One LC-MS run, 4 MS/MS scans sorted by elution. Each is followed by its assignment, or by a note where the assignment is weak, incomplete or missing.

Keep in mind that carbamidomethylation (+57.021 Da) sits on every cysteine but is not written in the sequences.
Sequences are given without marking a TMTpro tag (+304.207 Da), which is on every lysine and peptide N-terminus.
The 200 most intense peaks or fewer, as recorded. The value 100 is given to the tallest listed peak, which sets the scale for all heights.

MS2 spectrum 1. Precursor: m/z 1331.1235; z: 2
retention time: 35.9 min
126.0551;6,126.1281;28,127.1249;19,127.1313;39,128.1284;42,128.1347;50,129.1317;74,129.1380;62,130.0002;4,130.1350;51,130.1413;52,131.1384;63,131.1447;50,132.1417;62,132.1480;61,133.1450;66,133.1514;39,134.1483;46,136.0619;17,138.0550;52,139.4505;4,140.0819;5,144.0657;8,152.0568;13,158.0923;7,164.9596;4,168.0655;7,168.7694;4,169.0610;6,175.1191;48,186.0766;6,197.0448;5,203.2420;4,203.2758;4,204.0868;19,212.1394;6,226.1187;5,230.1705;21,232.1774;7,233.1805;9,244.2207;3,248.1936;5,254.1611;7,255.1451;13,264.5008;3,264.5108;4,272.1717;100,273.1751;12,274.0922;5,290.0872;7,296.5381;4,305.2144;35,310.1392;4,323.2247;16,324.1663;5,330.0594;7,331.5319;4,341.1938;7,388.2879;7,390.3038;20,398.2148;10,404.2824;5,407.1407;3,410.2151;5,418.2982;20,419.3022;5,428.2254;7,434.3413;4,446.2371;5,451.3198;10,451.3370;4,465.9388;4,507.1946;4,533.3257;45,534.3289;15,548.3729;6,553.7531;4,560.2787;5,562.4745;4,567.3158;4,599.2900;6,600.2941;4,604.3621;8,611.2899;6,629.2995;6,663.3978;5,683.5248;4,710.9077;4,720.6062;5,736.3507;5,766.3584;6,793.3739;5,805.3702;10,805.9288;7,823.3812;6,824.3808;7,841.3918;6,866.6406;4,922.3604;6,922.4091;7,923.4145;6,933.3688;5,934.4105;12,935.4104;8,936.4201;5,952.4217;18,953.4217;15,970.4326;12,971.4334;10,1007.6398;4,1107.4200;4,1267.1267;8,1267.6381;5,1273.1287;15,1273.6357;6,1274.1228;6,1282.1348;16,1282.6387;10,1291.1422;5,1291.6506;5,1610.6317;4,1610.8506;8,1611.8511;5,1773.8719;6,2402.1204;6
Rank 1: IDASKNEEDEGHS[Phospho]NSSPR via the M+1 peak
Posterior probability: 50%
Alternative assignments: IDASKNEEDEGHSNSS[Phospho]PR via the M+1 peak (40%)
The doubt is over which residue is modified.
Precursor neutral mass: 2660.232 Da (M+1 peak)
Assigned peaks for the leading candidate: 126.1281 reporter ion, 127.1249 reporter ion, 127.1313 reporter ion, 128.1284 reporter ion, 128.1347 reporter ion, 129.1317 reporter ion, 129.1380 reporter ion, 130.1350 reporter ion, 130.1413 reporter ion, 131.1384 reporter ion, 131.1447 reporter ion, 132.1417 reporter ion, 132.1480 reporter ion, 133.1450 reporter ion, 133.1514 reporter ion, 134.1483 reporter ion, 158.0923 y1-NH3, 175.1191 y1, 254.1611 y2-H2O, 255.1451 y2-NH3, 272.1717 y2, 273.1751 y2 isotope, 305.2144 whole tag, 341.1938 y3-H2O, 390.3038 a1, 418.2982 b1, 419.3022 b1 isotope, 428.2254 y4-H2O, 446.2371 y4, 533.3257 b2, 534.3289 b2 isotope, 560.2787 y5, 604.3621 b3, 629.2995 y6-H3PO4, 766.3584 y7-H3PO4, 805.9288 b9 2+, 823.3812 y8-H3PO4, 824.3808 y8-H3PO4 isotope, 952.4217 y9-H3PO4, 953.4217 y9-H3PO4 isotope, 1610.8506 b9, 1611.8511 b9 isotope

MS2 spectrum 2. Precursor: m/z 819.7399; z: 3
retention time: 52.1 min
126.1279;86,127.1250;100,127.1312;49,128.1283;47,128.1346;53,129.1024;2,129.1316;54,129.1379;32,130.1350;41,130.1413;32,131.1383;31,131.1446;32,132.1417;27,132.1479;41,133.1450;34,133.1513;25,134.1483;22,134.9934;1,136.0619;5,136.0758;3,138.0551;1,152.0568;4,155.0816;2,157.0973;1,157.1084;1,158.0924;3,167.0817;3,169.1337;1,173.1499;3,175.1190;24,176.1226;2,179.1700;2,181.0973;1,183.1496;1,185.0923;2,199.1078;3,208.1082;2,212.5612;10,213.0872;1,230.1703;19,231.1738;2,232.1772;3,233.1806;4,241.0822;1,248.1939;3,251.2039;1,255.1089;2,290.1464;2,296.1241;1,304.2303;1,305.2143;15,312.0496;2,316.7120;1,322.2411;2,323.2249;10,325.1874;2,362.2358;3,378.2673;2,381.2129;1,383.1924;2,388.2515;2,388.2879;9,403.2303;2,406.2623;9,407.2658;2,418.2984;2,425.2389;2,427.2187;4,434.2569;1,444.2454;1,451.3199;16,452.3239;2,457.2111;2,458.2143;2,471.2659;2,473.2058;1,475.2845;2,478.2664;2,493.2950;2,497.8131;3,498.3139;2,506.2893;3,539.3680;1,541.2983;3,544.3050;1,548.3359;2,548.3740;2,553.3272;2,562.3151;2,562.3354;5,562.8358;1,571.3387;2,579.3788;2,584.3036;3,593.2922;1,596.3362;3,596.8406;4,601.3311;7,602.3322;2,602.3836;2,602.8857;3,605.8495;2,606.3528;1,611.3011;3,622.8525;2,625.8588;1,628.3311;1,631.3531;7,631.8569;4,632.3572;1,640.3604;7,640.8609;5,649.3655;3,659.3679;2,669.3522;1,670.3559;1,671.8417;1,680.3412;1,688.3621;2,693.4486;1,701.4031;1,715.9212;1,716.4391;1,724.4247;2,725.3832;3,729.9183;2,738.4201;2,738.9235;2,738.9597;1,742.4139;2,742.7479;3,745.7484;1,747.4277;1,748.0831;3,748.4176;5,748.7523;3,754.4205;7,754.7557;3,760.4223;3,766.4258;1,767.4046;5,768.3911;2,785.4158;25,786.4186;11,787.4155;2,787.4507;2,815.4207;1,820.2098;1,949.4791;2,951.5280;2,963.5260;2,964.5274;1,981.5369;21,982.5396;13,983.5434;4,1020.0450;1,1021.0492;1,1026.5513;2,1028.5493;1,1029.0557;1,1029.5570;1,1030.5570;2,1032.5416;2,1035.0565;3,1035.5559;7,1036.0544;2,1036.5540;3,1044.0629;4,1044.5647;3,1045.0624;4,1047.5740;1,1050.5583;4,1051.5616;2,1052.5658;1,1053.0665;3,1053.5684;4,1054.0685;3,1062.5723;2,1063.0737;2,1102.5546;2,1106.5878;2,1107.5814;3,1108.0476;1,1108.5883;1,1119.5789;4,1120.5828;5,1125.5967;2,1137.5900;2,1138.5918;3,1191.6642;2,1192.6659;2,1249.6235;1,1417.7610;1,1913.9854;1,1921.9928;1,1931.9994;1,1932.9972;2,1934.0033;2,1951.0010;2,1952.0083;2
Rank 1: TSS[Phospho]KESS[Phospho]PVPSPTLDR via the M+1 peak
Posterior probability: 90%
Alternative assignments: TS[Phospho]SKESS[Phospho]PVPSPTLDR via the M+1 peak (10%)
The doubt is over which residue is modified.
Precursor neutral mass: 2456.198 Da (M+1 peak)
Assigned peaks for the leading candidate: 126.1279 reporter ion, 127.1250 reporter ion, 127.1312 reporter ion, 128.1283 reporter ion, 128.1346 reporter ion, 129.1316 reporter ion, 129.1379 reporter ion, 130.1350 reporter ion, 130.1413 reporter ion, 131.1383 reporter ion, 131.1446 reporter ion, 132.1417 reporter ion, 132.1479 reporter ion, 133.1450 reporter ion, 133.1513 reporter ion, 134.1483 reporter ion, 157.1084 y1-H2O, 158.0924 y1-NH3, 175.1190 y1, 176.1226 y1 isotope, 290.1464 y2, 305.2143 whole tag, 378.2673 a1, 381.2129 internal-PVPS, 383.1924 internal-PSPT, 403.2303 y3, 406.2623 b1, 407.2658 b1 isotope, 427.2187 internal-PTLD, 475.2845 b2-H2O, 478.2664 internal-PVPSP, 493.2950 b2, 497.8131 b4-H3PO4 2+, 498.3139 b4-H3PO4 2+ isotope, 562.3151 b3-H3PO4, 562.3354 b5-H3PO4 2+, 562.8358 b5-H3PO4 2+ isotope, 584.3036 y5-NH3, 601.3311 y5, 602.3322 y5 isotope, 605.8495 b6-H3PO4 2+, 606.3528 b6-H3PO4 2+ isotope, 611.3011 internal-PSPTLD, 670.3559 y6-H2O, 688.3621 y6, 767.4046 y7-H2O, 768.3911 y7-NH3, 785.4158 y7, 786.4186 y7 isotope, 787.4155 y7 2nd isotope, 963.5260 y9-H2O, 964.5274 y9-H2O isotope, 981.5369 y9, 982.5396 y9 isotope, 983.5434 y9 2nd isotope, 1050.5583 y10-H3PO4, 1051.5616 y10-H3PO4 isotope, 1052.5658 y10-H3PO4 2nd isotope, 1137.5900 y11-H3PO4, 1138.5918 y11-H3PO4 isotope

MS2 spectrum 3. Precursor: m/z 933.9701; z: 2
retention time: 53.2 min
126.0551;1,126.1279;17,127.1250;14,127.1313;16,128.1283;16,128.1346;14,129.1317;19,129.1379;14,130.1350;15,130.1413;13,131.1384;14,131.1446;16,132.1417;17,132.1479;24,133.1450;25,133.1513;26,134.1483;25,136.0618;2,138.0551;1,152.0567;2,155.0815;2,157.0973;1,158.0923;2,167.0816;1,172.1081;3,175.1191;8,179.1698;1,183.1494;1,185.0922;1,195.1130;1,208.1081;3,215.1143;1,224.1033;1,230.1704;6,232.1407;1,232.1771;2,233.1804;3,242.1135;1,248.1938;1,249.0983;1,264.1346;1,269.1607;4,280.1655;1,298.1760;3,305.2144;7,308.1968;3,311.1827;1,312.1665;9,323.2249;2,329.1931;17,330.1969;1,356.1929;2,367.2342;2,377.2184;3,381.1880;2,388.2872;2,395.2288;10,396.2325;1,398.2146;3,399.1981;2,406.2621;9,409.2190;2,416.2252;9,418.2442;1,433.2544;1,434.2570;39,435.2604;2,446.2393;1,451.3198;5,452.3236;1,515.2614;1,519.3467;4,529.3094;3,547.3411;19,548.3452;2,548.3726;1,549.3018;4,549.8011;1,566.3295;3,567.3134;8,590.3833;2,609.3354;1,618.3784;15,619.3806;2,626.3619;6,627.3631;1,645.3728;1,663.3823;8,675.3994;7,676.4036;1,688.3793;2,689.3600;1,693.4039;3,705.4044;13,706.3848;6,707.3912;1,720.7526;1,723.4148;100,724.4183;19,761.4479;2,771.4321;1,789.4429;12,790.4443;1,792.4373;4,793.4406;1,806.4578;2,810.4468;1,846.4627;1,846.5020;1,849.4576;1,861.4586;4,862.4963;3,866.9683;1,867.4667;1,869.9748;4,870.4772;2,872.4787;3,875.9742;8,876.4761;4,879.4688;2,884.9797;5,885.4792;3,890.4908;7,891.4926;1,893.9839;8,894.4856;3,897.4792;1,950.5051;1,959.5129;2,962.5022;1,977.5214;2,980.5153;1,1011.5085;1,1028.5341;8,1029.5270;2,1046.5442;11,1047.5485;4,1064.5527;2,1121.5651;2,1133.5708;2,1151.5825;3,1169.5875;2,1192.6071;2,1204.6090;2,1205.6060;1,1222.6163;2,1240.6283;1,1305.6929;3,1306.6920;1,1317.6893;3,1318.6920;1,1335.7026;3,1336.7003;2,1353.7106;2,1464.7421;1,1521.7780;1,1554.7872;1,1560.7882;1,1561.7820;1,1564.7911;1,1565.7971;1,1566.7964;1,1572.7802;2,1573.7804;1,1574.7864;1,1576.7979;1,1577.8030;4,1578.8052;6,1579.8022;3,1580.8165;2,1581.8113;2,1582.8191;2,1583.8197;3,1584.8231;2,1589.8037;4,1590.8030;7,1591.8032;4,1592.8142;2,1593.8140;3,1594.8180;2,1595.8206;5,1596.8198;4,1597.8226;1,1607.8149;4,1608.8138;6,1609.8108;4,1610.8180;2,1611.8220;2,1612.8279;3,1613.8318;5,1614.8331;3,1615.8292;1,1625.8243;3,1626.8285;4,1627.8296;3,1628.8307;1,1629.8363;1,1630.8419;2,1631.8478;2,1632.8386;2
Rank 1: ELAGNTSS[Phospho]PPLSPGR
Posterior probability: 99%
Precursor neutral mass: 1865.926 Da
Assigned peaks: 126.1279 reporter ion, 127.1250 reporter ion, 127.1313 reporter ion, 128.1283 reporter ion, 128.1346 reporter ion, 129.1317 reporter ion, 129.1379 reporter ion, 130.1350 reporter ion, 130.1413 reporter ion, 131.1384 reporter ion, 131.1446 reporter ion, 132.1417 reporter ion, 132.1479 reporter ion, 133.1450 reporter ion, 133.1513 reporter ion, 134.1483 reporter ion, 155.0815 internal-PG, 157.0973 internal-SP-CO, 158.0923 y1-NH3, 167.0816 internal-SP-H2O, 175.1191 y1, 185.0922 internal-SP, 195.1130 internal-PP, 215.1143 y2-NH3, 224.1033 internal-SPG-H2O, 232.1407 y2, 242.1135 internal-SPG, 280.1655 internal-PLS-H2O, 298.1760 internal-PLS, 305.2144 whole tag, 308.1968 internal-PPL, 311.1827 y3-H2O, 312.1665 y3-NH3, 329.1931 y3, 330.1969 y3 isotope, 356.1929 internal-LAGN, 395.2288 internal-PPLS, 396.2325 internal-PPLS isotope, 398.2146 y4-H2O, 399.1981 y4-NH3, 406.2621 a1, 416.2252 y4, 434.2570 b1, 435.2604 b1 isotope, 519.3467 a2, 529.3094 y5, 547.3411 b2, 548.3452 b2 isotope, 549.3018 internal-PPLSPG, 590.3833 a3, 609.3354 y6-NH3, 618.3784 b3, 619.3806 b3 isotope, 626.3619 y6, 627.3631 y6 isotope, 675.3994 b4, 676.4036 b4 isotope, 705.4044 y7-H2O, 706.3848 y7-NH3, 707.3912 y7-NH3 isotope, 723.4148 y7, 724.4183 y7 isotope, 761.4479 a5, 771.4321 b5-H2O, 789.4429 b5, 790.4443 b5 isotope, 792.4373 y8-H3PO4, 793.4406 y8-H3PO4 isotope, 862.4963 a6, 872.4787 b6-H2O, 879.4688 y9-H3PO4, 884.9797 precursor-H3PO4 2+, 885.4792 precursor-H3PO4 2+ isotope, 890.4908 b6, 891.4926 b6 isotope, 959.5129 b7-H2O, 977.5214 b7, 980.5153 y10-H3PO4, 1046.5442 b8-H3PO4, 1047.5485 b8-H3PO4 isotope, 1151.5825 y12-H3PO4, 1222.6163 y13-H3PO4, 1335.7026 y14-H3PO4, 1336.7003 y14-H3PO4 isotope

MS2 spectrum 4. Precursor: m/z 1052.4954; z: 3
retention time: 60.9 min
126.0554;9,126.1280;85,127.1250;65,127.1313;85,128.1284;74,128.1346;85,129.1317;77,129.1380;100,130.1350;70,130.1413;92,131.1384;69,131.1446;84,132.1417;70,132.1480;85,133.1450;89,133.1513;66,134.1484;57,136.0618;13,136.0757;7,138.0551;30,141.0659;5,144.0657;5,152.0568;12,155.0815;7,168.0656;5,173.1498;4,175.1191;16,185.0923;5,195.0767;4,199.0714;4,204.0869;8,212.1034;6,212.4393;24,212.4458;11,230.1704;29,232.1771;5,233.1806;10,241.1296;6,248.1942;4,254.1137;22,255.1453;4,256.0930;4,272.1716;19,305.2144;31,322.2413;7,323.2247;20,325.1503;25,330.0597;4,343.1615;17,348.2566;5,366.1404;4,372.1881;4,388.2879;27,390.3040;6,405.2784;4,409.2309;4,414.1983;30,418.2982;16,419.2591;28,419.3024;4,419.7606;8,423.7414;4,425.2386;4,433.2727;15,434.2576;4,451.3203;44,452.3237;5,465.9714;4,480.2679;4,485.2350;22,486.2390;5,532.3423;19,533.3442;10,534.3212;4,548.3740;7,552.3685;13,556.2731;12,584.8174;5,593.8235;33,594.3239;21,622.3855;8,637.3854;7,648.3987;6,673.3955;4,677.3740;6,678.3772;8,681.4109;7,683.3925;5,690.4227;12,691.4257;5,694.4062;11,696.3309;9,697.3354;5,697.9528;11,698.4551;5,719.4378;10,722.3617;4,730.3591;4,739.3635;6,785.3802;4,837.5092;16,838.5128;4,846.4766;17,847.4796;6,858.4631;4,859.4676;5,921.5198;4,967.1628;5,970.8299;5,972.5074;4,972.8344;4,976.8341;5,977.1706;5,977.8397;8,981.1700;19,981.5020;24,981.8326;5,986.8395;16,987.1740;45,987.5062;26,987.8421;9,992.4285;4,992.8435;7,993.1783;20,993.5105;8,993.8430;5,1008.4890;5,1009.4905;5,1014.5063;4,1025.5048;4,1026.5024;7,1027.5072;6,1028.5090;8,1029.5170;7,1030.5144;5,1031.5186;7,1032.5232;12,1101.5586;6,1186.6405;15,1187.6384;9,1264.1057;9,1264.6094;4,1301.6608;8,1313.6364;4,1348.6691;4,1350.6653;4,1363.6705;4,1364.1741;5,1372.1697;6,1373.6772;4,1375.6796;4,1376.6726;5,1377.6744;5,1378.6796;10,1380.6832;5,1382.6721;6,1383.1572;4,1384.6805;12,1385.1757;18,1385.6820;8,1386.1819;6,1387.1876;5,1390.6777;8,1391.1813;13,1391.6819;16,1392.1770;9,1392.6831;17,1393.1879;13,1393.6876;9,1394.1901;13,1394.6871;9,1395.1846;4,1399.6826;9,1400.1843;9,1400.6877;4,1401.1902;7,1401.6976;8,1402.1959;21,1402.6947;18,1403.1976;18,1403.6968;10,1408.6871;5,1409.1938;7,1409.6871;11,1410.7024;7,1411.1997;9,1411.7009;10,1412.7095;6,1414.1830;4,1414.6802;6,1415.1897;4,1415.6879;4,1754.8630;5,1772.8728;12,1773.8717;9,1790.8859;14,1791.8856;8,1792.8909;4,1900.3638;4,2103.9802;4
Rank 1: QTRSS[Phospho]GS[Phospho]ETEQVVDFSDRETK via the M+1 peak
Posterior probability: 30%
Alternative assignments: QTRS[Phospho]SGS[Phospho]ETEQVVDFSDRETK via the M+1 peak (20%); QTRSS[Phospho]GSET[Phospho]EQVVDFSDRETK via the M+1 peak (20%); QTRS[Phospho]SGSET[Phospho]EQVVDFSDRETK via the M+1 peak (15%); none of these (15%)
The doubt is over which residue is modified.
Precursor neutral mass: 3154.464 Da (M+1 peak)
Assigned peaks for the leading candidate: 126.1280 reporter ion, 127.1250 reporter ion, 127.1313 reporter ion, 128.1284 reporter ion, 128.1346 reporter ion, 129.1317 reporter ion, 129.1380 reporter ion, 130.1350 reporter ion, 130.1413 reporter ion, 131.1384 reporter ion, 131.1446 reporter ion, 132.1417 reporter ion, 132.1480 reporter ion, 133.1450 reporter ion, 133.1513 reporter ion, 134.1484 reporter ion, 305.2144 whole tag, 405.2784 a1, 419.2591 y4 2+, 419.7606 y4 2+ isotope, 423.7414 b5-H3PO4 2+, 433.2727 b1, 451.3203 y1, 452.3237 y1 isotope, 534.3212 b2, 552.3685 y2, 584.8174 y7-H2O 2+, 593.8235 y7 2+, 594.3239 y7 2+ isotope, 673.3955 b3-NH3, 681.4109 y3, 690.4227 b3, 691.4257 b3 isotope, 837.5092 y4, 838.5128 y4 isotope, 846.4766 b5-H3PO4, 847.4796 b5-H3PO4 isotope, 1028.5090 y15-H3PO4 2+, 1186.6405 y7, 1187.6384 y7 isotope, 1301.6608 y8

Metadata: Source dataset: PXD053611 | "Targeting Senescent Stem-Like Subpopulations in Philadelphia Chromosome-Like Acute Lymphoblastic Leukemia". In terms of species, the sample is from Mus musculus. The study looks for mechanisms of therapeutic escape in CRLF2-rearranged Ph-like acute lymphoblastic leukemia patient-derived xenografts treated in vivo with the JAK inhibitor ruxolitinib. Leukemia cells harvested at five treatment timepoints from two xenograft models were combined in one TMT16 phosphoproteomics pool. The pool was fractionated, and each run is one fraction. Cells were lysed, digested, desalted and labelled with TMT16, then pooled. The pool was separated by high-pH HPLC into 40 fractions concatenated to 20. Phosphopeptides were enriched with TiO2 and analysed on a Q Exactive HF. Experimental condition: run type: fraction series; material: leukemia cells from xenograft; health: CRLF2-rearranged Ph-like B-cell acute lymphoblastic leukemia; treatment: ruxolitinib in vivo; extract: TiO2 phosphopeptide enrichment; mixed channels: ruxolitinib 0, 3, 7, 28, 56 days in two xenograft models; fraction: 20. Proteins were proteolysed with trypsin. Measured on Q Exactive HF (HCD).